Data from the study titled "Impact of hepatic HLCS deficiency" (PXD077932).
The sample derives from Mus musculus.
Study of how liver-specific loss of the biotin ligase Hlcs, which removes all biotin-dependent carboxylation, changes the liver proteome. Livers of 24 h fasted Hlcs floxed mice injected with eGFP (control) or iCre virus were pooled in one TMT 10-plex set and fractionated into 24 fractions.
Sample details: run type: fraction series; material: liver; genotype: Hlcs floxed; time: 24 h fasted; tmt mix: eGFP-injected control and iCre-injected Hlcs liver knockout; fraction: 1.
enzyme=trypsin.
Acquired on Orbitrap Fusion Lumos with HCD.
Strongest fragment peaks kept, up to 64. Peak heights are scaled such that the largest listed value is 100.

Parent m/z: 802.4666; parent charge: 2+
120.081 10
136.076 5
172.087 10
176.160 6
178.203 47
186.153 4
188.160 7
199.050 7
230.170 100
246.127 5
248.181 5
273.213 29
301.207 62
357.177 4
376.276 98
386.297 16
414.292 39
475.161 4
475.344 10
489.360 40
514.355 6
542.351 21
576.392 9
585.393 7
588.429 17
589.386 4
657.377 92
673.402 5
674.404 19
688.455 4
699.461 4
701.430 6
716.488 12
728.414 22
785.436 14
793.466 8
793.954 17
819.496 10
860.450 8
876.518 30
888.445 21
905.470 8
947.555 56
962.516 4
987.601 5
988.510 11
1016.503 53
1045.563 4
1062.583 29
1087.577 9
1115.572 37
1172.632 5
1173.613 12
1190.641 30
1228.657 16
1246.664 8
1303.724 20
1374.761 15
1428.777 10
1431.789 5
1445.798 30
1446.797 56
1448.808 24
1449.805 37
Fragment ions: y1 at 376.276; y2 at 489.360; y3 at 588.429; y4 at 716.488; y5 at 819.496; y6 at 876.518; y7 at 947.555; y8 at 1062.583; y9 at 1190.641; y10 at 1303.724; b1 at 301.207; b2 at 414.292; b3 at 542.351; b4 at 657.377; b5 at 728.414; b6 at 785.436; b7 at 888.445; b8 at 1016.503; b9 at 1115.572; b10 at 1228.657; y4-NH3 at 699.461; y8-NH3 at 1045.563; y9-H2O at 1172.632; y9-NH3 at 1173.613; a1 at 273.213; a2 at 386.297; a3 at 514.355; a7 at 860.450; a8 at 988.510; a9 at 1087.577; p-H2O^2 at 793.466; p-NH3^2 at 793.954; int IQD at 357.177; intact tag at 230.170
Ranked matches:
1) [TMT6plex]-AIQDAGCQVLK[TMT6plex] | very high, 99%
Mods: a TMT 6/10/11-plex tag on the N-terminus and a TMT 6/10/11-plex tag on K11
Mass error: +1.1 ppm
Bonds covered: 10 of 10
Order not fixed by the main ion series: none